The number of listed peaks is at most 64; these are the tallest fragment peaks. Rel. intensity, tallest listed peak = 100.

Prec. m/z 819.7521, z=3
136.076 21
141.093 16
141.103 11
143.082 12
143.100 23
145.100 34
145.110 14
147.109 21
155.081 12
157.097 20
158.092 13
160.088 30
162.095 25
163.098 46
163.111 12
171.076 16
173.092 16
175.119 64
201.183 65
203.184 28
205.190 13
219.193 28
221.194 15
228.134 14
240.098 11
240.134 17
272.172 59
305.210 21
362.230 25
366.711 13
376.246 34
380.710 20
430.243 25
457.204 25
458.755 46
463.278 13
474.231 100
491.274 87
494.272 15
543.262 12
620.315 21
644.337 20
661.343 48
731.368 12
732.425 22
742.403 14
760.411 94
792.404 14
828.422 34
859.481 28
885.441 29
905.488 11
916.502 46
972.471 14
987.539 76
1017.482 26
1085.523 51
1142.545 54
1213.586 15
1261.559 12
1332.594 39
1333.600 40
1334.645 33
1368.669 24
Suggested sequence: [+304.2054]-GEP[+15.9949]GVVGAVGTAGP[+15.9949]SGPSGLP[+15.9949]GER
Certainty: likely, 75%
Measured neutral mass: 2456.234 Da
Fragment annotation: 143.08 int(P[+15.9949]G-CO); 155.08 int(GP); 157.10 int(GV); 158.09 y1-NH3; 171.08 int(P[+15.9949]G); 173.09 int(TA); 175.12 y1; 228.13 int(VGA); 305.21 intact tag; 362.23 b1; 457.20 y4-NH3; 463.28 a2; 474.23 y4; 491.27 b2; 543.26 y11^2; 644.34 y6; 661.34 b4; 731.37 y7; 742.40 b5-H2O; 760.41 b5; 828.42 y8; 859.48 b6; 885.44 y9; 916.50 b7; 972.47 y10; 987.54 b8; 1085.52 y11; 1142.55 y12; 1213.59 y13

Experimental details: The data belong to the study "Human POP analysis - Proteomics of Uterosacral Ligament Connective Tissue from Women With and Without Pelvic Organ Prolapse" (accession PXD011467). Sampled organism(s): Homo sapiens. Recorded for this sample: material: uterosacral ligament connective tissue. The proteins were cleaved with trypsin. The experiment used Q Exactive as its mass spectrometer.